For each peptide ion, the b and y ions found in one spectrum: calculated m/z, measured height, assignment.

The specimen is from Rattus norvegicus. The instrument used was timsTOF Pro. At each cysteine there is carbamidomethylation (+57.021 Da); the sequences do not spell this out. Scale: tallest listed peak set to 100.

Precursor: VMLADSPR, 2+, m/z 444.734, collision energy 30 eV
231.116 41 b2
359.204 28 y3
474.231 26 y4
545.268 37 y5
658.352 100 y6
789.392 27 y7

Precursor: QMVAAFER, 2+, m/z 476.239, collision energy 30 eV
359.175 100 b3
451.230 69 y3
522.267 92 y4
593.304 98 y5
648.317 31 b6
692.373 47 y6
823.413 27 y7

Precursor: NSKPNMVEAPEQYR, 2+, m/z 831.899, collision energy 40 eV
330.177 100 b3
763.373 57 y6
771.382 37 b7
892.416 54 y7
900.424 47 b8
1333.620 47 y11

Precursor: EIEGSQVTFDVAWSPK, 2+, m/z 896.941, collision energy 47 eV
243.134 76 b2
244.166 48 y2
331.198 43 y3
372.177 29 b3
429.198 73 b4
517.277 47 y4
588.314 57 y5
644.289 95 b6
687.382 100 y6
743.357 31 b7
802.409 35 y7
844.405 47 b8
949.478 72 y8
991.473 14 b9
1050.526 38 y9
1106.500 35 b10
1149.594 39 y10
1277.652 32 y11
1364.684 80 y12

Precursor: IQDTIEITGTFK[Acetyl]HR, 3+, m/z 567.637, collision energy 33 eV
312.178 39 y2
357.177 51 b3
444.738 46 y7^2
458.225 70 b4
482.283 18 y3
501.280 70 y8^2
565.801 86 y9^2
571.309 40 b5
629.352 38 y4
672.867 49 y11^2
695.367 36 b12^2
700.351 46 b6
730.381 24 y12^2
730.399 26 y5
787.421 91 y6
794.410 31 y13^2
813.435 37 b7
888.469 100 y7
914.483 28 b8
1001.553 23 y8
1130.595 12 y9
1243.679 29 y10
1344.727 41 y11

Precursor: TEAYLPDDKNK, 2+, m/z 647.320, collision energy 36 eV
231.098 74 b2
302.135 78 b3
465.198 22 b4
504.278 36 y4
578.282 42 b5
619.305 41 y5
675.335 31 b6
716.357 100 y6
829.441 83 y7
992.505 44 y8
1063.542 43 y9

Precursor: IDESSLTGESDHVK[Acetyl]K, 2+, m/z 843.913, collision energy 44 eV
317.218 44 y2
358.161 60 b3
416.287 48 y3
445.193 39 b4
532.225 20 b5
553.346 58 y4
645.309 45 b6
668.373 66 y5
746.357 33 b7
755.405 38 y6
803.378 65 b8
884.447 40 y7
932.421 23 b9
941.469 100 y8
1042.516 50 y9
1134.480 34 b11
1155.600 39 y10
1242.632 22 y11
1271.539 41 b12
1329.664 25 y12
1370.607 26 b13
1540.713 18 b14

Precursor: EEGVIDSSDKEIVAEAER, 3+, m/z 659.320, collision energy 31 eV
259.092 63 b2
316.114 64 b3
337.677 100 y6^2
394.219 61 y7^2
504.241 60 y4
530.743 46 b10^2
575.278 53 y5
643.293 77 b6
674.347 55 y6
830.923 42 y15^2
859.434 57 y16^2
923.955 59 y17^2

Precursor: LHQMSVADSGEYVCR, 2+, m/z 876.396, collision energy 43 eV
251.150 100 b2
335.150 23 y2
379.209 33 b3
434.218 22 y3
510.249 41 b4
597.281 28 y4
696.350 38 b6
726.324 5 y5
767.387 16 b7
783.345 26 y6
870.377 33 y7
882.414 25 b8
969.446 4 b9
985.404 53 y8
1026.467 19 b10
1056.442 9 y9
1155.510 20 y10
1242.542 4 y11
1318.573 11 b12
1373.582 25 y12
1501.641 18 y13

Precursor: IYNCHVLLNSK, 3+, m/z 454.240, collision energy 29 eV
348.188 78 y3
405.745 19 y7^2
461.272 36 y4
485.761 26 y8^2
542.782 35 y9^2
574.356 9 y5
624.314 40 y10^2
673.424 100 y6
787.356 32 b6
810.483 33 y7
970.514 22 y8
1084.557 25 y9

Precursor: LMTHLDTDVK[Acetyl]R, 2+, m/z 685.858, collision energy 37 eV
345.224 28 y2
444.293 19 y3
483.238 55 b4
559.320 15 y4
596.323 5 b5
660.367 23 y5
711.349 12 b6
775.394 100 y6
812.397 21 b7
888.479 35 y7
927.424 36 b8
1025.537 31 y8
1126.585 42 y9
1196.598 17 b10

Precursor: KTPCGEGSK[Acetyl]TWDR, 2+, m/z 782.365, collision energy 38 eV
290.146 35 y2
476.225 100 y3
487.233 30 b4
577.273 57 y4
673.297 29 b6
730.319 35 b7
747.378 35 y5
834.410 30 y6
891.432 35 y7
1020.474 53 y8
1077.496 43 y9
1237.527 33 y10
1334.579 50 y11
1389.610 35 b12
1435.627 21 y12

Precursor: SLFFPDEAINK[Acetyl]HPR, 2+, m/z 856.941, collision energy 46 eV
201.123 13 b2
272.172 20 y2
348.192 92 b3
409.231 38 y3
495.260 25 b4
579.336 32 y4
592.313 2 b5
693.379 59 y5
707.340 11 b6
806.463 26 y6
836.383 4 b7
877.500 49 y7
907.420 9 b8
1006.543 54 y8
1020.504 14 b9
1121.570 16 y9
1134.547 6 b10
1218.623 100 y10
1304.652 4 b11
1365.691 19 y11
1441.711 4 b12
1512.759 7 y12

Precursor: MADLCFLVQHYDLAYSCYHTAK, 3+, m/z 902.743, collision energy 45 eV
318.112 52 b3
319.198 36 y3
431.196 100 b4
433.695 9 y7^2
456.257 59 y4
550.745 69 y9^2
591.227 17 b5
607.287 46 y10^2
619.320 63 y5
738.295 36 b6
747.331 64 b12^2
779.350 66 y6
814.862 68 y13^2
851.379 40 b7
866.383 63 y7
920.923 55 b15^2
928.425 39 y15^2
984.967 51 y16^2
1029.446 54 y8
1058.501 50 y17^2
1078.506 43 b9
1138.517 93 y18^2
1194.516 33 b19^2
1213.567 60 y10
1252.572 58 y20^2
1288.091 32 y21^2
1328.594 42 y11